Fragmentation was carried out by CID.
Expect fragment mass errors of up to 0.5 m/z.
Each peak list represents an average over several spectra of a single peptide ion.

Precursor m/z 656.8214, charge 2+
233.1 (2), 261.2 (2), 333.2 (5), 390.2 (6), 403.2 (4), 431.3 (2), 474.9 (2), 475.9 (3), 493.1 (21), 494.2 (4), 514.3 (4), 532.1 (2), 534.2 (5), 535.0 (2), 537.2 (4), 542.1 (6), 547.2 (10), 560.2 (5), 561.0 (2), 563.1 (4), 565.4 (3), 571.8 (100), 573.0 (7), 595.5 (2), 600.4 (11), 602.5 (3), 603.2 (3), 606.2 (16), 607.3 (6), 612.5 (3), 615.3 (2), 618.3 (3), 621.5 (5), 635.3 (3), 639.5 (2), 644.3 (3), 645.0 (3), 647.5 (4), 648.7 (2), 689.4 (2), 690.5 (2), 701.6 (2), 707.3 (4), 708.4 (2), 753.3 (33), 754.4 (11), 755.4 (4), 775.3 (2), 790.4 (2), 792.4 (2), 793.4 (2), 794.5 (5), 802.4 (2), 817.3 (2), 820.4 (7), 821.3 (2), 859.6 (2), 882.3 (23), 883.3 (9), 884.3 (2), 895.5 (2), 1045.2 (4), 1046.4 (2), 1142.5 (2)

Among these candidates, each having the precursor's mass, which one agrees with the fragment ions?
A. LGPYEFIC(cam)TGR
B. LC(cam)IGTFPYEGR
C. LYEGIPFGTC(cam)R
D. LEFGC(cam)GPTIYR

A: LGPYEFIC(cam)TGR. The b and y ion matches total 13 for A, 2 for B, 3 for C and 3 for D.

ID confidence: 99%
Matched peaks: 333.2 y3; 403.2 a4; 431.3 b4; 493.1 y4; 494.2 y4 M+1; 542.1 b5-18; 560.2 b5; 571.8 y9^2+; 600.4 y10^2+; 606.2 y5; 607.3 y5 M+1; 707.3 b6; 708.4 b6 M+1; 753.3 y6; 754.4 y6 M+1; 802.4 b7-18; 820.4 b7; 821.3 b7 M+1; 882.3 y7; 883.3 y7 M+1; 1142.5 y9